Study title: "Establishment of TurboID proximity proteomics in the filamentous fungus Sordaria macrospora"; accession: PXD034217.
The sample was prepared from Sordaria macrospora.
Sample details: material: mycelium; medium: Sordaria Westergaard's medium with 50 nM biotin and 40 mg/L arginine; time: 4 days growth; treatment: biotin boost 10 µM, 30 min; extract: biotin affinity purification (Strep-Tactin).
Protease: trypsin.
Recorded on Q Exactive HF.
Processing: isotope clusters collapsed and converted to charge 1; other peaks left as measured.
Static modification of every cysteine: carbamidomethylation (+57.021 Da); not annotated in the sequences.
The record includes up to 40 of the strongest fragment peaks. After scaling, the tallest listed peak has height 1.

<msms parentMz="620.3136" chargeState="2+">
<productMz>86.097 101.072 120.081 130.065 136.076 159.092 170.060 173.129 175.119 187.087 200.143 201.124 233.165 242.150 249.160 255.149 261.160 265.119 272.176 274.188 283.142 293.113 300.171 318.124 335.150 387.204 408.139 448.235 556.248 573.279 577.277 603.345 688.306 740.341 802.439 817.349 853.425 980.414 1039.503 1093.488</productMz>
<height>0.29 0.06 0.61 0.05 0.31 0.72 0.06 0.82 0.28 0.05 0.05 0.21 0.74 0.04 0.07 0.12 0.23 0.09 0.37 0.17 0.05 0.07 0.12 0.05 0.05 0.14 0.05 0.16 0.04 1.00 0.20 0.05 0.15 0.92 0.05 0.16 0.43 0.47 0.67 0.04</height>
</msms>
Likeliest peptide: TVWLYELCR
How sure: 99%
Calculated mass: 1238.6118 Da | Share of listed intensity explained: 58% | Bonds covered: 7 of 8 | Precursor neutral mass: 1238.613 Da | Residues whose order the peaks leave open: T1-V2
Annotated peaks: y_5 740.341, a_2 173.129, imm W 159.092, y_7 1039.503, y_6 853.425, WL-CO internal 272.176, imm Y 136.076, imm L/I 86.097, y_1 175.119, b_2 201.124, y_4 577.277, y_3 448.235, b_3 387.204, WL internal 300.171, YE-CO internal 265.119, YE internal 293.113, y_2-NH3 318.124, y_2 335.150